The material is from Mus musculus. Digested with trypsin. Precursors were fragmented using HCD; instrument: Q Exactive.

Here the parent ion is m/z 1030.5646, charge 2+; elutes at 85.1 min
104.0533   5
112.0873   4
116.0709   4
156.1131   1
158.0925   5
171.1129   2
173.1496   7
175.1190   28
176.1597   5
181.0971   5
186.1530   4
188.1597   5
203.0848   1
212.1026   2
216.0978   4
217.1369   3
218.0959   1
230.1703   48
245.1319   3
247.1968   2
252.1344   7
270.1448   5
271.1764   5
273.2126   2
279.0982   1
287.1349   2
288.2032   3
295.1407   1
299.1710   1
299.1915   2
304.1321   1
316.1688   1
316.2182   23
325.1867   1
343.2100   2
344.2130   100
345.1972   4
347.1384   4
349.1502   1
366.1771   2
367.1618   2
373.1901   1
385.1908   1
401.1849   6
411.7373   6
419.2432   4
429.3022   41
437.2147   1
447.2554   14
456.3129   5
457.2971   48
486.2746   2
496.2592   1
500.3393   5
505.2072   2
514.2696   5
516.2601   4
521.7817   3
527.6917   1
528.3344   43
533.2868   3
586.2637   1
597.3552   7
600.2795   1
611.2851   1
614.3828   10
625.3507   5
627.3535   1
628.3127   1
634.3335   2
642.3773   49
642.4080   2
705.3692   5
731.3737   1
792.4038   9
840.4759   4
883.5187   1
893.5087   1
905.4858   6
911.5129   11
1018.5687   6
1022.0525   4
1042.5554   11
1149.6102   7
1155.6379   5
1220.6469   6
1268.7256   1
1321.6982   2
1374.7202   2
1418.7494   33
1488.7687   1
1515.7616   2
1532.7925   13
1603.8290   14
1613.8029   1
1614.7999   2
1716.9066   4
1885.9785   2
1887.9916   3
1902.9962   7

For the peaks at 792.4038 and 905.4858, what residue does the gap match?
The separation is 113.0820, consistent with leucine or isoleucine (L/I) at residue mass 113.0841.

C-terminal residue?
Residue: arginine (R).

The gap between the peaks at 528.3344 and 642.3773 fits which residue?
Gap: 114.0429 | Match: asparagine (N) | Residue mass: 114.0429

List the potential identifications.
[TMT6plex]-NIANPTAMLLSATNMLR (confidence 99%)

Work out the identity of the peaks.
y1 175.1190
y2 288.2032
y3 419.2432
y4 533.2868
y5 634.3335
y6 705.3692
y7 792.4038
y8 905.4858
y9 1018.5687
y10 1149.6102
y11 1220.6469
y12 1321.6982
y13 1418.7494
y14 1532.7925
y15 1603.8290
y16 1716.9066
b1 344.2130
b2 457.2971
b3 528.3344
b4 642.3773
b6 840.4759
b7 911.5129
b8 1042.5554
b9 1155.6379
b10 1268.7256
y1-NH3 158.0925
y2-NH3 271.1764
y4-NH3 516.2601
y14-NH3 1515.7616
b4-NH3 625.3507
b7-H2O 893.5087
a1 316.2182
a2 429.3022
a3 500.3393
a4 614.3828
a7 883.5187
prec-NH3^2 1022.0525
internal AM 203.0848
internal NP 212.1026
internal TN 216.0978
internal ML-CO 217.1369
internal ML 245.1319
internal PTA-H2O 252.1344
internal PTA 270.1448
internal ATN 287.1349
internal IAN 299.1710
internal TAM 304.1321
internal AML 316.1688
internal TNM 347.1384
internal PTAM 401.1849
internal PTAML 514.2696
internal PTAMLL 627.3535
Imm-M 104.0533
Imm-R-NH3 112.0873
tag ion 230.1703